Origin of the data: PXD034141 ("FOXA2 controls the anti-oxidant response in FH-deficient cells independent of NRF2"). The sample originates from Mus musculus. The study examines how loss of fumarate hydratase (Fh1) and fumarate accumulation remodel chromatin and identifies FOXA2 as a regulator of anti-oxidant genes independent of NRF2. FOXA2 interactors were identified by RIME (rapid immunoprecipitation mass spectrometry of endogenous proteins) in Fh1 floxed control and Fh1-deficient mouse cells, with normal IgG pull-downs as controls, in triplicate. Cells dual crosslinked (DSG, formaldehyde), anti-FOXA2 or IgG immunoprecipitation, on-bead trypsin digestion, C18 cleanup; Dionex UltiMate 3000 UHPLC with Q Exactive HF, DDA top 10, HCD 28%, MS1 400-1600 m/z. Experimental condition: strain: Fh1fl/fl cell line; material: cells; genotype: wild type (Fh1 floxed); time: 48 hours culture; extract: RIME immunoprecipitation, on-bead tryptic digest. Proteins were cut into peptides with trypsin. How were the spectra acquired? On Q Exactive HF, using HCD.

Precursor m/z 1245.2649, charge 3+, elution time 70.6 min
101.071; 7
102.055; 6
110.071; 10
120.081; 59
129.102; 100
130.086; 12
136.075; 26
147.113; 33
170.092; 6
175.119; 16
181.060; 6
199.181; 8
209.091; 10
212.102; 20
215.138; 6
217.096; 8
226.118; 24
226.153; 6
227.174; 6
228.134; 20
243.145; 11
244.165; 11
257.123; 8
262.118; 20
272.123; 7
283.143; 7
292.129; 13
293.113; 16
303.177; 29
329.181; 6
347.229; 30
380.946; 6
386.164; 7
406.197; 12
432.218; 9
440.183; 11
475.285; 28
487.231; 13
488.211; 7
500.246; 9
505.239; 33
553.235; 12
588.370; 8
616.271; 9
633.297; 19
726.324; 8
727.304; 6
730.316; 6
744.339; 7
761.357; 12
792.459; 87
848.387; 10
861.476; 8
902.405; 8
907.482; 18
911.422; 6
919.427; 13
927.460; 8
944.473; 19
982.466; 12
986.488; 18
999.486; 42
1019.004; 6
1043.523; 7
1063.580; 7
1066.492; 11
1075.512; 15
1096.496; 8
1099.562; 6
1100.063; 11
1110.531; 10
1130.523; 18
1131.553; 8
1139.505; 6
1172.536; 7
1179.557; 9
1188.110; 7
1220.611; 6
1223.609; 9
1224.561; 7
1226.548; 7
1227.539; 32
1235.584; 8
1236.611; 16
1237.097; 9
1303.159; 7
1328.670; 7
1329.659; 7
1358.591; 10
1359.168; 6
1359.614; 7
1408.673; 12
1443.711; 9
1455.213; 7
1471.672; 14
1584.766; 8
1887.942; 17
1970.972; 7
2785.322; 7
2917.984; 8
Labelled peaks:
- 101.071: immonium Q
- 102.055: immonium E
- 120.081: immonium F
- 129.102: y1-H2O
- 130.086: y1-NH3
- 136.075: immonium Y
- 147.113: y1
- 262.118: b2
- 329.181: int. IQS
- 347.229: y3
- 406.197: int. YEI
- 440.183: int. FYE
- 475.285: y4
- 487.231: b4-H2O
- 488.211: b4-NH3
- 500.246: int. KDQQ
- 505.239: b4
- 588.370: y5
- 616.271: b5-NH3
- 633.297: b5
- 744.339: b6-NH3
- 761.357: b6
- 792.459: y7
- 848.387: b7
- 902.405: b8-NH3
- 907.482: y8
- 919.427: b8
- 944.473: y16++
- 1063.580: y9
- 1066.492: b9
- 1099.562: y19-CH4SO++
- 1100.063: y19-CH4SO++ 13C
- 1131.553: y19++
- 1188.110: y20++
- 1358.591: b11
- 1471.672: b12
- 1584.766: b13
- 1887.942: y16
Proposed peptides:
- FNKDQQSAFYEILNM[Oxidation]PNLNEEQRN[Deamidated]GFIQSLK with an M+1 precursor [about even]
- FNKDQQSAFYEILN[Deamidated]M[Oxidation]PNLNEEQRN[Deamidated]GFIQSLK [less likely]
The extra dalton could be deamidation or an isotope peak.
Protein: Immunoglobulin G-binding protein A (spa, P38507) | Protein's organism: Staphylococcus aureus